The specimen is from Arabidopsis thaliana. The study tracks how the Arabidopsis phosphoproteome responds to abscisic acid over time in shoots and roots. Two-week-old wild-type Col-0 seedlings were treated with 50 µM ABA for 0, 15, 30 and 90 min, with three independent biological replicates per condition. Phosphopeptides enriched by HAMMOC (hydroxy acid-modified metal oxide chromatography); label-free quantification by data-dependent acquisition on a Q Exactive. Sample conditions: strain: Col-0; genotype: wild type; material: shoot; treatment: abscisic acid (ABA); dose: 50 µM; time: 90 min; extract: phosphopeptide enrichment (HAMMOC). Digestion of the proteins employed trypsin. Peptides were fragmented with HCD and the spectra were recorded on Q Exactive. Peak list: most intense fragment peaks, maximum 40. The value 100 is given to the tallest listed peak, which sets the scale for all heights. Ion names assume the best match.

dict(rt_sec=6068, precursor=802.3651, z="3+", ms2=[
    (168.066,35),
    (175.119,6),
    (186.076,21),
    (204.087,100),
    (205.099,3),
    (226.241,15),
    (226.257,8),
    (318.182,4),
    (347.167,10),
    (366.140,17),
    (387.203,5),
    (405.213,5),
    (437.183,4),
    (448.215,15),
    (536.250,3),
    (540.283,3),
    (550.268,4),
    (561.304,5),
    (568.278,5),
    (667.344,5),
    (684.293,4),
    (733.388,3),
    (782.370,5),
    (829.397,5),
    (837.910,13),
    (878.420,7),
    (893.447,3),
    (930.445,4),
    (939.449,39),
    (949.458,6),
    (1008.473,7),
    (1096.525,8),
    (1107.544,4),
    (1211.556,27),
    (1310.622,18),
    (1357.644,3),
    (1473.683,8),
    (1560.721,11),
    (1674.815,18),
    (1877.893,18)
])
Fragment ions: 175.119 y1; 347.167 y3; 448.215 y4; 561.304 y5; 893.447 y8; 1008.473 y9; 1107.544 y10; 1357.644 y12; 205.099 b2; 318.182 b3; 405.213 b4; 568.278 b5; 667.344 b6; 782.370 b7; 387.203 b4-H2O; 550.268 b5-H2O; 540.283 a5; 168.066 HexNAc-2H2O; 186.076 HexNAc-H2O; 204.087 HexNAc; 366.140 HexHexNAc; 837.910 Y0++; 939.449 Y1++; 1674.815 Y0; 1877.893 Y1
Sequences that fit:
#1 FGLSYVDFAN(HexNAc2Hex2)ITGDR, very likely, 90%
PTMs: an N-glycan of composition HexNAc2Hex2 on N10 | Theoretical neutral mass: 2404.0693 Da | Precursor mass error: +1.7 ppm | Share of listed intensity explained: 73% | Bond coverage: 10 of 14 | Observed mass: 2404.073 Da